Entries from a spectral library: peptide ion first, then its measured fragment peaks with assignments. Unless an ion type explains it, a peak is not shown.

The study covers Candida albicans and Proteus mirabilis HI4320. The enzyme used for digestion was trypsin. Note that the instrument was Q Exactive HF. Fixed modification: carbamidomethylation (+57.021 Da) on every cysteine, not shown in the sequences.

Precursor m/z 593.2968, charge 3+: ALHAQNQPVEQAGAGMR
129.065	189	int(AG)
158.092	250	y1-NH3
169.133	832	int(PV-CO)
175.119	644	y1
181.110	266	int(HA-CO)
197.129	287	int(PV)
209.103	851	int(HA)
251.149	202	int(LH)
322.187	561	b3
326.170	181	int(PVE)
346.153	171	y3-NH3
363.180	226	y3
393.225	315	b4
491.239	954	y5
521.289	308	b5
562.277	763	y6
635.326	332	b6
673.308	234	y7-NH3
690.333	663	y7
746.356	261	b7-NH3
763.384	885	b7
801.371	187	y8-H2O
819.376	999	y8
918.441	199	y9
1015.505	274	y10
Certainty: 98%

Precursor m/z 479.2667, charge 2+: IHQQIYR
136.075	209	immonium Y
158.092	102	y1-NH3
175.119	350	y1
223.155	211	a2
251.150	569	b2
257.124	136	int(QQ)
266.125	147	int(HQ)
321.155	208	y2-NH3
338.182	155	y2
370.207	77	int(QQI)
379.209	67	b3
394.182	47	int(HQQ)
422.723	94	y6^2+
451.265	131	y3
507.263	61	b4
561.315	54	y4-H2O
562.298	51	y4-NH3
579.323	408	y4
690.359	223	y5-NH3
707.382	999	y5
844.440	82	y6
Certainty: 99%

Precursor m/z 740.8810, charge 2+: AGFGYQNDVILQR
120.081	999	immonium F
136.075	458	immonium Y
175.119	417	y1
177.102	92	int(GF-CO)
193.097	142	int(GY-CO)
205.097	80	int(GF)
221.092	66	int(GY)
242.149	59	int(LQ)
262.118	59	int(GFG)
276.133	51	b3
286.149	76	y2-NH3
292.130	49	int(YQ)
303.177	109	y2
333.155	61	b4
399.236	57	y3-NH3
416.260	247	y3
529.345	228	y4
628.413	250	y5
743.442	151	y6
857.485	348	y7
967.529	52	y8-H2O
968.521	118	y8-NH3
985.532	235	y8
1148.598	64	y9
1161.550	97	b11-NH3
1205.618	112	y10
Certainty: 99%

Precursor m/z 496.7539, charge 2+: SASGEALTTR
131.082	999	a2
141.066	66	b2-H2O
145.061	159	int(SG)
158.093	70	y1-NH3
159.077	581	b2
175.119	253	y1
185.093	61	int(TT-H2O)
187.071	150	int(GE)
201.087	109	int(EA)
203.103	40	int(TT)
228.098	54	b3-H2O
246.109	56	b3
256.093	101	int(SGE-H2O)
258.109	69	int(GEA)
259.140	92	y2-NH3
274.103	130	int(SGE)
276.166	92	y2
285.119	49	b4-H2O
345.142	93	int(ASGE)
360.186	100	y3-NH3
377.215	289	y3
490.298	332	y4
561.335	679	y5
690.375	177	y6
747.399	374	y7
816.421	55	y8-H2O
834.431	619	y8
Certainty: 99%